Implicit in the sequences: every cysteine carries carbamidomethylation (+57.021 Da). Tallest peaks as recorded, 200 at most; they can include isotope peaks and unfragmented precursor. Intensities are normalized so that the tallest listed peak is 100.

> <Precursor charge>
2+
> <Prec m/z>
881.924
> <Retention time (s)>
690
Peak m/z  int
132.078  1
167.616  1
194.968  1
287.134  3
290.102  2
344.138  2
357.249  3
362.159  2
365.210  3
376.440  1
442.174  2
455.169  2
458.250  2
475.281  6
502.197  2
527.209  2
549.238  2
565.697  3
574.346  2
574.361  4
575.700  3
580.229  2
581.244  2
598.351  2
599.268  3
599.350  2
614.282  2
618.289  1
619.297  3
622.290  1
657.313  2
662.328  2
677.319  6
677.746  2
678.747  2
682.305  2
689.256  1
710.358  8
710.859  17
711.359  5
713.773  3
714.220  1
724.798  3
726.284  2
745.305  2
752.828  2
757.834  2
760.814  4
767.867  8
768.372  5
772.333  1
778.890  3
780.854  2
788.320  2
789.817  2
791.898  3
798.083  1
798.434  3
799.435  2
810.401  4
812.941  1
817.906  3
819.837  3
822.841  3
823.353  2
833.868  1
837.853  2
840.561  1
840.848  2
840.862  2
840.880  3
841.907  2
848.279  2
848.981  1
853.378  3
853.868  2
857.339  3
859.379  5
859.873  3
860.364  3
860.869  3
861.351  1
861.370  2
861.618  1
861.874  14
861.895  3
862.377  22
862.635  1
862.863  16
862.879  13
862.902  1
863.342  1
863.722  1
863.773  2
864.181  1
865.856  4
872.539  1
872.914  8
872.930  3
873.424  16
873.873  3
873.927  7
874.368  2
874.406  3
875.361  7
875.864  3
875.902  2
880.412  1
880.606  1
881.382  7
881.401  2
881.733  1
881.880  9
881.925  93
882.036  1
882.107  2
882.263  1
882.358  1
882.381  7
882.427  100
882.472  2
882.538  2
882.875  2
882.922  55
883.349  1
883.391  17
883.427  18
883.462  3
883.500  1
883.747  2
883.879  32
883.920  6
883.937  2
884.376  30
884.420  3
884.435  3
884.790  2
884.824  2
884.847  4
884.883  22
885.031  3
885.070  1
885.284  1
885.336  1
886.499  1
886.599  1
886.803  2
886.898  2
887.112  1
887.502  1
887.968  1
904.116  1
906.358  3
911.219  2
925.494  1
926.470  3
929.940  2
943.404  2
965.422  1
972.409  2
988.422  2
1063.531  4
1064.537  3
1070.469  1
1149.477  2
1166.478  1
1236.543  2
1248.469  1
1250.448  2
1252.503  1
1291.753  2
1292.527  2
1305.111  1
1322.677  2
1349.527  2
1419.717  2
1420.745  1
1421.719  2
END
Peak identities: y3 at 357.249, y6 at 598.351, y8 at 798.434, y10 at 1063.531, y13 at 1322.677, y14 at 1419.717, y14^2+ at 710.358, y15^2+ at 767.867, b3 at 344.138, b6 at 599.268, b9 at 965.422, b6-18 at 581.244, b7-18 at 682.305, b13-17 at 1292.527, precursor-18^2+ at 872.930, precursor-17^2+ at 873.424, precursor^2+ at 881.925, y15^2+ isotope at 768.372, y8 isotope at 799.435, precursor-17^2+ isotope at 873.927, y10 isotope at 1064.537
Best hit: EVDPSATHQEASGPPLK (confidence 90%)
PTMs: none | Elemental formula: C75H119N21O28 | Monoisotopic mass: 1761.8533 Da | Intensity explained: 20% | Bond coverage: 8 of 16 | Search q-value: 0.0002 | Residues whose order the peaks leave open: E1-V2, S5-A6, H8-Q9, E10-A11, S12-P14, P15-K17

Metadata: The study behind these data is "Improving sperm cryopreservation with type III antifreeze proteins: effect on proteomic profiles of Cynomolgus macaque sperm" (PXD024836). Experimental condition: organism: Macaca fascicularis; material: sperm. Proteolysis: trypsin. Mass spectrometer: timsTOF Pro.